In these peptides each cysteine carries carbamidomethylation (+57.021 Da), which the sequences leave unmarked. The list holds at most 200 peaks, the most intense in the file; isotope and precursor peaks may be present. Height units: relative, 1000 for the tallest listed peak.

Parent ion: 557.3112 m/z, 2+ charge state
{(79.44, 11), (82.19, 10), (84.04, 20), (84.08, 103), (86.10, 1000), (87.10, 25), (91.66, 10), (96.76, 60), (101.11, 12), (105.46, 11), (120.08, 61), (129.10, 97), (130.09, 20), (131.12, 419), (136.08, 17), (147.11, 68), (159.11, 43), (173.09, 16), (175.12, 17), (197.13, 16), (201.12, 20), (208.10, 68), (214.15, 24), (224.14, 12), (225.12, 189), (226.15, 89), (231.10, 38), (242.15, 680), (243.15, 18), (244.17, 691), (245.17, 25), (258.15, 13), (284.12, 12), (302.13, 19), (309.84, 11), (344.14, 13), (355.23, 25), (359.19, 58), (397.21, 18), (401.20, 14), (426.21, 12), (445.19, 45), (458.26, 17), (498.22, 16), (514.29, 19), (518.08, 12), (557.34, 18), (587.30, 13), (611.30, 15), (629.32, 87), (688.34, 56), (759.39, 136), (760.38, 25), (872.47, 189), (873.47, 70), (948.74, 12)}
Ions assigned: {"147.11": "y1", "244.17": "y2", "359.19": "y3", "458.26": "y4", "587.30": "y5", "688.34": "y6", "759.39": "y7", "872.47": "y8", "242.15": "b2", "355.23": "b3", "129.10": "y1-H2O", "130.09": "y1-NH3", "226.15": "y2-H2O", "224.14": "b2-H2O", "225.12": "b2-NH3", "214.15": "a2", "173.09": "int(AT)", "231.10": "int(TE)", "302.13": "int(ATE)", "344.14": "int(EVD)", "401.20": "int(ATEV)", "445.19": "int(TEVD)", "84.04": "E-H2O immonium", "84.08": "K-NH3 immonium", "86.10": "L/I immonium", "101.11": "K immonium", "87.10": "L/I immonium isotope", "243.15": "b2 isotope", "245.17": "y2 isotope", "873.47": "y8 isotope"}
Shortlist: {"LQIATEVDPK": "near certain, 99%"}
Mods: none | Molecular formula: C49H84N12O17 | Theoretical neutral mass: 1112.6077 Da | Intensity explained: 79% | Bond coverage: 8 of 9 | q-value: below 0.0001 | Protein: Oligomycin sensitivity conferral protein (TRIADDRAFT_63937, B3RXR9) | Protein positions: 181-190 | Measured neutral mass: 1112.608 Da | Residues whose order the peaks leave open: L1-Q2

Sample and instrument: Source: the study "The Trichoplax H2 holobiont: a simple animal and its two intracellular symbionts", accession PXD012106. Species sampled: Trichoplax sp. H2. The sample: material: whole animals. The sample was digested using trypsin. Acquired on Q Exactive with HCD.